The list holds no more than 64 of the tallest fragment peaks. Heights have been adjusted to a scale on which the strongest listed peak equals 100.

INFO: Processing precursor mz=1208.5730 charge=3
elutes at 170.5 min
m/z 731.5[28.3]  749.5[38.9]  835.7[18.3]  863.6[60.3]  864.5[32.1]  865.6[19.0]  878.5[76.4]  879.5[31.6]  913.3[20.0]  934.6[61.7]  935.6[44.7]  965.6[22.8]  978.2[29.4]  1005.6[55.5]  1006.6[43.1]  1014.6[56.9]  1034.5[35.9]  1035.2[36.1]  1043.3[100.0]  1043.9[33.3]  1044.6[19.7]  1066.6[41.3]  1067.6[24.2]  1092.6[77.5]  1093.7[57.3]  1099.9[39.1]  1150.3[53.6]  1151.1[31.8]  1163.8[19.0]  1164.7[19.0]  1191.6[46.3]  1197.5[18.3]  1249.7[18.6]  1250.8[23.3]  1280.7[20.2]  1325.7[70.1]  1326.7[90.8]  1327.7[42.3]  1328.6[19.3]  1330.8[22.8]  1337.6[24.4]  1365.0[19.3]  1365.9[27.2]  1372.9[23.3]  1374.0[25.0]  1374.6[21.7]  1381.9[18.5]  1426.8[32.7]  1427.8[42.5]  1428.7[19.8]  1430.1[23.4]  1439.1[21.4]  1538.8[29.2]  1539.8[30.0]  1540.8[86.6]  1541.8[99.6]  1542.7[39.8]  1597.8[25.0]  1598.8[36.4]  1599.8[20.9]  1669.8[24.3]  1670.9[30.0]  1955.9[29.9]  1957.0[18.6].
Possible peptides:
#1 (tmt)-GSDELFSTC(cam)VTNGPFIMSSNSASAANGNDSK(tmt) | 0.99
Elemental formula: C145[13C]8H241N39[15N]2O56S2
Matched intensity: 58%
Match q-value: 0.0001
Protein match: Polypyrimidine tract-binding protein 1 (PTBP1, P26599)
Protein positions: 15-45
Neutral mass: 3622.697 Da
Assigned peaks:
m/z 731.5[28.3] [b5]  749.5[38.9] [y5]  835.7[18.3] [y15^2]  863.6[60.3] [y6]  864.5[32.1] [y6 13C]  865.6[19.0] [unassigned]  878.5[76.4] [b6]  879.5[31.6] [b6 13C]  913.3[20.0] [unassigned]  934.6[61.7] [y7]  935.6[44.7] [y7 13C]  965.6[22.8] [b7 or y17^2]  978.2[29.4] [b16^2]  1005.6[55.5] [y8]  1006.6[43.1] [y8 13C]  1014.6[56.9] [unassigned]  1034.5[35.9] [unassigned]  1035.2[36.1] [unassigned]  1043.3[100.0] [unassigned]  1043.9[33.3] [b17^2]  1044.6[19.7] [unassigned]  1066.6[41.3] [b8]  1067.6[24.2] [b8 13C]  1092.6[77.5] [y9]  1093.7[57.3] [y9 13C]  1099.9[39.1] [y20^2]  1150.3[53.6] [y21^2]  1151.1[31.8] [unassigned]  1163.8[19.0] [y10]  1164.7[19.0] [unassigned]  1191.6[46.3] [unassigned]  1197.5[18.3] [unassigned]  1249.7[18.6] [unassigned]  1250.8[23.3] [y11]  1280.7[20.2] [unassigned]  1325.7[70.1] [b10]  1326.7[90.8] [unassigned]  1327.7[42.3] [unassigned]  1328.6[19.3] [unassigned]  1330.8[22.8] [unassigned]  1337.6[24.4] [unassigned]  1365.0[19.3] [unassigned]  1365.9[27.2] [unassigned]  1372.9[23.3] [unassigned]  1374.0[25.0] [y25^2]  1374.6[21.7] [unassigned]  1381.9[18.5] [unassigned]  1426.8[32.7] [b11]  1427.8[42.5] [unassigned]  1428.7[19.8] [unassigned]  1430.1[23.4] [unassigned]  1439.1[21.4] [unassigned]  1538.8[29.2] [y14]  1539.8[30.0] [y14 13C]  1540.8[86.6] [b12]  1541.8[99.6] [b12 13C]  1542.7[39.8] [unassigned]  1597.8[25.0] [b13]  1598.8[36.4] [unassigned]  1599.8[20.9] [unassigned]  1669.8[24.3] [y15]  1670.9[30.0] [y15 13C]  1955.9[29.9] [unassigned]  1957.0[18.6] [unassigned].

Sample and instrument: The sample comes from Homo sapiens. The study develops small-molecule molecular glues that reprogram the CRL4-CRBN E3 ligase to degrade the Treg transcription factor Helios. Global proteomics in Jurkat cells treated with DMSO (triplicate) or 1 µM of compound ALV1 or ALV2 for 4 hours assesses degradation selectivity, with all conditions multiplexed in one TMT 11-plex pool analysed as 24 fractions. Recorded for this sample: run type: fraction series; strain: Jurkat; material: cells; health: T-cell acute lymphoblastic leukemia cell line; time: 4 hours; tmt channels: vehicle (DMSO) x3, ALV1 1 µM, ALV2 1 µM; fraction: 12. Digestion was done with trypsin. The instrument was Orbitrap Fusion Lumos, and the fragmentation method was CID. Fragment masses are of low resolution, good to about 0.5 m/z.